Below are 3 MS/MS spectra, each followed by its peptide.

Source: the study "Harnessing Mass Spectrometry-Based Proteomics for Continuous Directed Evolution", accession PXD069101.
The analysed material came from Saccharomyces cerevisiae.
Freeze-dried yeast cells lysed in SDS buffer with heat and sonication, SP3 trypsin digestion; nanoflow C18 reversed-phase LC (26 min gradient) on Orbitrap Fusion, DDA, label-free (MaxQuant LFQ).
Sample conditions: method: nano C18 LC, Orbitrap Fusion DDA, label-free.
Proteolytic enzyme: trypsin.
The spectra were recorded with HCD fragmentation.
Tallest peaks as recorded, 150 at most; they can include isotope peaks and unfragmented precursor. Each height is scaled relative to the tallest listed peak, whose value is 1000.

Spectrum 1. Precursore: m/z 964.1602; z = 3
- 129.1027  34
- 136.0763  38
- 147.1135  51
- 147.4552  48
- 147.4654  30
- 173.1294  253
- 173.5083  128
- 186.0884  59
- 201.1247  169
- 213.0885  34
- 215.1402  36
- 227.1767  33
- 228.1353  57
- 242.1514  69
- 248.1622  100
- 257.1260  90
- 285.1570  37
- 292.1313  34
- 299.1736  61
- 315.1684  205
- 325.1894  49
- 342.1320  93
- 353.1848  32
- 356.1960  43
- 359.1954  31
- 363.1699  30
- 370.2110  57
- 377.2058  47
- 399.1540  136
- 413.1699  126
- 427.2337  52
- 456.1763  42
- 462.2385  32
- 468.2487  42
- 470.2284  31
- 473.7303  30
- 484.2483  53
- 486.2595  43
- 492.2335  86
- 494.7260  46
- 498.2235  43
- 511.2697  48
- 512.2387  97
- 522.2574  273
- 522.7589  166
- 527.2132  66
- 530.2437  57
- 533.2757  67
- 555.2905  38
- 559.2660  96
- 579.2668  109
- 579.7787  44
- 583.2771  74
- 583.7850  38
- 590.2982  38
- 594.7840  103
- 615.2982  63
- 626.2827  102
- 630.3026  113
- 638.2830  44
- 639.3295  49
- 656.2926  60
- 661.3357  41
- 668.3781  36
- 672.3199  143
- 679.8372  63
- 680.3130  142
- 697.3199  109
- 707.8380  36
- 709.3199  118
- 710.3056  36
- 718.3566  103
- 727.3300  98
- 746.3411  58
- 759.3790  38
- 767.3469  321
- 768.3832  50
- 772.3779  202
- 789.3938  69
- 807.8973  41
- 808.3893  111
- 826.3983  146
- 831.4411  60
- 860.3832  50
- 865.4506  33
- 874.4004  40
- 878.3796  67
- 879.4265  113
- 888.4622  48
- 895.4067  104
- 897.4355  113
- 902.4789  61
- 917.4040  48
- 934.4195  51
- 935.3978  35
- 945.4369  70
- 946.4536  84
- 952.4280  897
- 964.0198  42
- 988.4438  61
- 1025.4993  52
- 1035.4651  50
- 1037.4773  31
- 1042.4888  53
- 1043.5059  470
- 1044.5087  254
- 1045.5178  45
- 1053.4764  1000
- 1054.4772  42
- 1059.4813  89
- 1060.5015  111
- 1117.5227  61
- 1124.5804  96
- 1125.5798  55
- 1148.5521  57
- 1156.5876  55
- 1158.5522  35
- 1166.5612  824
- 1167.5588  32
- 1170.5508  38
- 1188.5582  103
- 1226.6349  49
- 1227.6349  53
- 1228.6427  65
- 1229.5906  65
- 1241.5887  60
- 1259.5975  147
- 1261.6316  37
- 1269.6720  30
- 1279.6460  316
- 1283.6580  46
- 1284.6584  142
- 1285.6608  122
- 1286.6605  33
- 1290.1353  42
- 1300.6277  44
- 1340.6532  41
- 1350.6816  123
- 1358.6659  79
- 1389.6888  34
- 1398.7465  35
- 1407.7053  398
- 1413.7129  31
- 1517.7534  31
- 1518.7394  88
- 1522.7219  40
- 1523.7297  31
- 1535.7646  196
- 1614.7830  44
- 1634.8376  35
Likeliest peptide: EGVVTPINWQPADDVIIPPSVSNDEAK
Estimated confidence: highly likely
Annotated peaks: 147.1135 = y1; 946.4536 = y9; 473.7303 = y9++; 1043.5059 = y10; 522.2574 = y10++; 1156.5876 = y11; 1269.6720 = y12; 486.2595 = b5; 1124.5804 = b10; 1407.7053 = b13; 1522.7219 = b14; 129.1027 = y1-H2O; 201.1247 = y2-NH3; 1025.4993 = y10-H2O; 468.2487 = b5-H2O; 1389.6888 = b13-H2O; 522.7589 = y10++ isotope; 1044.5087 = y10 isotope; 1045.5178 = y10 2nd isotope; 1125.5798 = b10 isotope; 1523.7297 = b14 isotope

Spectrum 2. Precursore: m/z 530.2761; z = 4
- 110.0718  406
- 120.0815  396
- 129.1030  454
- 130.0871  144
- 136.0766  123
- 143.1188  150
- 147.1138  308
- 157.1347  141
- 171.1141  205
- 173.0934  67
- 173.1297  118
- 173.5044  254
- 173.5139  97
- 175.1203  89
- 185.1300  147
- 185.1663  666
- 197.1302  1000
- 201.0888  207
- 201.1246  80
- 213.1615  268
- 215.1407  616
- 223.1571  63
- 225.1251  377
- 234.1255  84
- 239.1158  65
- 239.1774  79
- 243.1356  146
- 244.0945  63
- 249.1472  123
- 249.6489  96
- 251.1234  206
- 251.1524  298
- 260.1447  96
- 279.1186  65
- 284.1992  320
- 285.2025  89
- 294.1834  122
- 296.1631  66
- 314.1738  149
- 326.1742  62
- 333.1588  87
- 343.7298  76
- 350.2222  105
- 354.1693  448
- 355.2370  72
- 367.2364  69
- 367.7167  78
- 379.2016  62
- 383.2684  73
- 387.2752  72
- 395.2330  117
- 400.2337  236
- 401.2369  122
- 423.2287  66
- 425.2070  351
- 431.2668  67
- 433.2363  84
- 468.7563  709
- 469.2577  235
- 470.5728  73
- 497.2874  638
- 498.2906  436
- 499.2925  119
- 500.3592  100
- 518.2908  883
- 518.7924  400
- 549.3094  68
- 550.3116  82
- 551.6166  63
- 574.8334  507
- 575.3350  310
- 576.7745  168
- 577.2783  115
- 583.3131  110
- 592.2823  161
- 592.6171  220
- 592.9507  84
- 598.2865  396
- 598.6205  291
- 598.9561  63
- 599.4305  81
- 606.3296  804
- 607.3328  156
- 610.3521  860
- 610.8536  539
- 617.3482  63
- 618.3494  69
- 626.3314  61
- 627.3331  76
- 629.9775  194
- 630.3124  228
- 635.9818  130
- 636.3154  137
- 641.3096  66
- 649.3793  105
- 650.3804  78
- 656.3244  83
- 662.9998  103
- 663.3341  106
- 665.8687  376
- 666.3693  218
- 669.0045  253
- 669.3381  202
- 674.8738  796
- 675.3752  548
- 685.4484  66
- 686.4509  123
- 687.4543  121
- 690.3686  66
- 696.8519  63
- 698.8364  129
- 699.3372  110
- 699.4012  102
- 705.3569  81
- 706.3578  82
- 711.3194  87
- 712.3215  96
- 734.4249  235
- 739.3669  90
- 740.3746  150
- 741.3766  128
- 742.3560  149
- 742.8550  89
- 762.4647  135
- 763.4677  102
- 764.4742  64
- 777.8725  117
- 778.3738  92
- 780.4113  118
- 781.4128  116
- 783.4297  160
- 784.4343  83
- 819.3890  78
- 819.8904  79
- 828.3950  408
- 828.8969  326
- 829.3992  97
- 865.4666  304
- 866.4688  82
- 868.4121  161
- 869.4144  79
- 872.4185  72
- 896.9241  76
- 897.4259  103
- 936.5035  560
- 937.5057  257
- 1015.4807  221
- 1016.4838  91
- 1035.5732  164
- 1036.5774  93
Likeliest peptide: IVLHTASPFHFETTNFEK
Estimated confidence: almost certain
Annotated peaks: 147.1138 = y1; 423.2287 = y3; 739.3669 = y6; 868.4121 = y7; 1015.4807 = y8; 576.7745 = y9++; 698.8364 = y11++; 742.3560 = y12++; 777.8725 = y13++; 828.3950 = y14++; 896.9241 = y15++; 598.2865 = y15+++; 635.9818 = y16+++; 669.0045 = y17+++; 213.1615 = b2; 690.3686 = b12++; 129.1030 = y1-H2O; 130.0871 = y1-NH3; 641.3096 = y10-H2O++; 819.3890 = y14-H2O++; 185.1663 = a2; 350.2222 = internal VLH; 110.0718 = immonium H; 120.0815 = immonium F; 577.2783 = y9++ isotope; 598.6205 = y15+++ isotope; 598.9561 = y15+++ 2nd isotope; 636.3154 = y16+++ isotope; 669.3381 = y17+++ isotope; 699.3372 = y11++ isotope; 742.8550 = y12++ isotope; 778.3738 = y13++ isotope; 819.8904 = y14-H2O++ isotope; 828.8969 = y14++ isotope; 829.3992 = y14++ 2nd isotope; 869.4144 = y7 isotope; 897.4259 = y15++ isotope; 1016.4838 = y8 isotope

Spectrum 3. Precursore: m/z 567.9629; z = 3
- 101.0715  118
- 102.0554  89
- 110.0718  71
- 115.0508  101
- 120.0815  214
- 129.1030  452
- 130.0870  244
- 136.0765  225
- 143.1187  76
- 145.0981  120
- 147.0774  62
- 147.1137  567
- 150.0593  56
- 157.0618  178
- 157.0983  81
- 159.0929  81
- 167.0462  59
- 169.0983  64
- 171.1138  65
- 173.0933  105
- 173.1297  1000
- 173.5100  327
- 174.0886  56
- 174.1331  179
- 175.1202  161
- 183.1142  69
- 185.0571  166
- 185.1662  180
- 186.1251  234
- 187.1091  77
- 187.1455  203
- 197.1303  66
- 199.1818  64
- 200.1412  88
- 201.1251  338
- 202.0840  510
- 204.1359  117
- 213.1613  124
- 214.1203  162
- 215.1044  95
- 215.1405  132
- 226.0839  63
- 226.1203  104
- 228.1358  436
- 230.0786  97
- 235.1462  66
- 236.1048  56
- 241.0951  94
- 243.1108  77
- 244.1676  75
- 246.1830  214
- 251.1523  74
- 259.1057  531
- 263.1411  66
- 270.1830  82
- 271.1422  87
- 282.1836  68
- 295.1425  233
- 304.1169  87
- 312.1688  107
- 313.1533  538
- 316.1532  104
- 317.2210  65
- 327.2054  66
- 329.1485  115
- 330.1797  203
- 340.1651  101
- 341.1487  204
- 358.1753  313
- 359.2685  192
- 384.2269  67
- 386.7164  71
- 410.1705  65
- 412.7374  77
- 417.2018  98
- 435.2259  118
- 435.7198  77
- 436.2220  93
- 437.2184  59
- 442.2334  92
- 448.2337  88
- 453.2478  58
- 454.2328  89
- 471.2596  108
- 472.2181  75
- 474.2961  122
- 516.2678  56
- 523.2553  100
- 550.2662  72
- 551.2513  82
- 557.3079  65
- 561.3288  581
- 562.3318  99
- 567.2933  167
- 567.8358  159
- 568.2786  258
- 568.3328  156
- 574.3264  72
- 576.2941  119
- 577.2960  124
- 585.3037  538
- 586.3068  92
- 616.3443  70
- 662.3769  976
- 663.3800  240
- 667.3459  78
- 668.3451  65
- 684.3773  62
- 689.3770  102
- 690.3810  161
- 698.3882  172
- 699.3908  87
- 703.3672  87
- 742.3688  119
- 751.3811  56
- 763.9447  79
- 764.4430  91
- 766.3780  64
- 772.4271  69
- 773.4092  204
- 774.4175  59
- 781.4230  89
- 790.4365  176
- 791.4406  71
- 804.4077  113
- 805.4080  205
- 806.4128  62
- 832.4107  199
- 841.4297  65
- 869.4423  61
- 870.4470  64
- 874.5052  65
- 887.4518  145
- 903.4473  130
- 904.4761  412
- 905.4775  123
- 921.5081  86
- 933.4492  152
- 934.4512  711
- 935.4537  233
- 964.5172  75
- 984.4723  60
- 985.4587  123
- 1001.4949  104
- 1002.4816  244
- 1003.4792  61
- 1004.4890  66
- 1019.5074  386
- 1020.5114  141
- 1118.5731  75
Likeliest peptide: ERDALLTAEEEQLGK
Estimated confidence: highly likely
Annotated peaks: 147.1137 = y1; 204.1359 = y2; 317.2210 = y3; 574.3264 = y5; 703.3672 = y6; 832.4107 = y7; 903.4473 = y8; 1004.4890 = y9; 472.2181 = b4; 585.3037 = b5; 698.3882 = b6; 129.1030 = y1-H2O; 130.0870 = y1-NH3; 186.1251 = y2-H2O; 187.1091 = y2-NH3; 781.4230 = b7-H2O; 102.0554 = a1; 557.3079 = a5; 101.0715 = immonium Q; 586.3068 = b5 isotope; 699.3908 = b6 isotope